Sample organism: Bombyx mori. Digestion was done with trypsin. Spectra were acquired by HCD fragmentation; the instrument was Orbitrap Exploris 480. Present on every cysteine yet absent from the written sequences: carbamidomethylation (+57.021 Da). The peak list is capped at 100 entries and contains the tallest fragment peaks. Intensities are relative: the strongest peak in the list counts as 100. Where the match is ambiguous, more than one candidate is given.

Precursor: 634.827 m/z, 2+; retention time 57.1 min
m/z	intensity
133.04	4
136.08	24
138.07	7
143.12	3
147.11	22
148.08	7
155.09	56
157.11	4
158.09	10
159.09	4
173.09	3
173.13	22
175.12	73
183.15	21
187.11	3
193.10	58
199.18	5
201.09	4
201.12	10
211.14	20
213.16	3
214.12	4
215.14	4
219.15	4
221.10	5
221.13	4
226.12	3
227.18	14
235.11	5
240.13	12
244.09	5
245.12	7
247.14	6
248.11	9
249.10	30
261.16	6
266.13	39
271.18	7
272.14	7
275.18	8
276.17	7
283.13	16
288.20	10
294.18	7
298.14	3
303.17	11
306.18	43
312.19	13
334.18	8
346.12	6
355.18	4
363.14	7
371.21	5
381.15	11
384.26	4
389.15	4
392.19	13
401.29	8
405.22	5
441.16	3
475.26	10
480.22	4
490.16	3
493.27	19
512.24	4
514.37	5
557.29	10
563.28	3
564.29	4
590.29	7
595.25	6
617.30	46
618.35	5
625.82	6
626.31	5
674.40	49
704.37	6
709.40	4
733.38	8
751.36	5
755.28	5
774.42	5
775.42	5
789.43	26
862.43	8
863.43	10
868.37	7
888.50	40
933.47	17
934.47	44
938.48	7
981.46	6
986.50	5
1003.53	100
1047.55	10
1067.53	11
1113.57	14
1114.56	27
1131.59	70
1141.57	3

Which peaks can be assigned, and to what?
m/z 175.12: y1
m/z 288.20: y2
m/z 401.29: y3
m/z 514.37: y4
m/z 674.40: y5
m/z 789.43: y6
m/z 888.50: y7
m/z 1003.53: y8
m/z 1131.59: y9
m/z 266.13: b2
m/z 381.15: b3
m/z 480.22: b4
m/z 595.25: b5
m/z 755.28: b6
m/z 868.37: b7
m/z 157.11: y1-H2O
m/z 158.09: y1-NH3
m/z 271.18: y2-NH3
m/z 384.26: y3-NH3
m/z 986.50: y8-NH3
m/z 493.27: y8-H2O++
m/z 1113.57: y9-H2O
m/z 1114.56: y9-NH3
m/z 557.29: y9-H2O++
m/z 248.11: b2-H2O
m/z 249.10: b2-NH3
m/z 363.14: b3-H2O
m/z 625.82: parent-H2O++
m/z 626.31: parent-NH3++
m/z 199.18: int(II-CO)
m/z 227.18: int(II)
m/z 244.09: int(QD)
m/z 389.15: int(DCI)
m/z 490.16: int(DVDC)
m/z 133.04: imm. C(cam)

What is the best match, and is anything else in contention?
HQDVDCIIIR [0.99]

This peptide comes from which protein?
Isocitrate dehydrogenase [NAD] subunit, mitochondrial (A0A8R2R606), residues 158 to 167; it is shared, with other genes numbering 1.

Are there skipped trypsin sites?
Zero.